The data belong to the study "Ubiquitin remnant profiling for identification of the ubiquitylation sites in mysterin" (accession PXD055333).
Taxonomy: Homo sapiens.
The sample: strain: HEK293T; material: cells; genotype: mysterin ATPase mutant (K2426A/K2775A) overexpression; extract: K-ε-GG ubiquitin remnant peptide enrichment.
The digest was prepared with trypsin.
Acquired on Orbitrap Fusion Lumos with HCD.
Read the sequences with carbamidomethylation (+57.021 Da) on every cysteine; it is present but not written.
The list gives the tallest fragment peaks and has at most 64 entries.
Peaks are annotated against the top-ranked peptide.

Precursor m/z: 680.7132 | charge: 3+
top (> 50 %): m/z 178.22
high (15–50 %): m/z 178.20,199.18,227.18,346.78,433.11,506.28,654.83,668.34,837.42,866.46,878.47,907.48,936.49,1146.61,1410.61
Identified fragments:
ion	m/z
a2	199.18
b2	227.18
PNK[GG]VD internal	668.34
y7	837.42
y15^2	907.48
y8	936.49
Sequence: ILPNK[GG]VDPLVSLMMVEK
Certainty: very likely, 90%
Chemical formula: C91H158N22O26S2; Calculated mass: 2039.1159 Da; Explained intensity: 40%; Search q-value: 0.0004; Measured neutral mass: 2039.118 Da